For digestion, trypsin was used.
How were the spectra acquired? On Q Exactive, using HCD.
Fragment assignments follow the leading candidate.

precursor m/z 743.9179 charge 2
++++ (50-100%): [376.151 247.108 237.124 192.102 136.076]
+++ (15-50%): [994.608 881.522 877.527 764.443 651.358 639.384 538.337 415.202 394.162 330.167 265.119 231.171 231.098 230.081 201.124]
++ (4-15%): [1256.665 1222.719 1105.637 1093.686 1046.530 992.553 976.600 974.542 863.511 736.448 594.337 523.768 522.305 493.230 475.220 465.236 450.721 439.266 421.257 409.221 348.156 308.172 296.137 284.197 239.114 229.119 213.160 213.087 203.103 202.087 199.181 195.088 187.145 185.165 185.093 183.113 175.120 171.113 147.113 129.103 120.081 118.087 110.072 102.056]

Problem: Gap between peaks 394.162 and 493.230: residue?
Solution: For a gap of 99.068, the match is valine (V), with residue mass 99.068.

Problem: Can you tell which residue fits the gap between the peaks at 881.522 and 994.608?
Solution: That is a gap of 113.086, so it matches leucine or isoleucine (L/I) (residue mass 113.084).

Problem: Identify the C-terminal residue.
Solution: Valine (V)

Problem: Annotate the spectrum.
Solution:
102.056: imm(E)
110.072: imm(H)
118.087: y1
136.076: imm(Y)
171.113: internal GL
195.088: internal HG
201.124: internal EV-CO
203.103: internal TE-CO
213.087: internal TE-H2O
213.160: y2-H2O
229.119: internal EV
231.098: internal TE
231.171: y2
237.124: a2
239.114: internal TH
247.108: b2-H2O
265.119: b2
284.197: internal GLL
296.137: internal THG
308.172: internal HGL
330.167: internal TEV
376.151: b3-H2O
394.162: b3
409.221: internal THGL
421.257: internal HGLL
465.236: a4
475.220: b4-H2O
493.230: b4
538.337: y5
594.337: internal LK(+114.04)TH
639.384: y6
863.511: y7-H2O
881.522: y7
976.600: y8-H2O
994.608: y8
1222.719: y10
1256.665: b10

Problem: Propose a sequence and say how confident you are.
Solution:
#1 YTEVLK(+114.04)THGLLV (prob. 99%)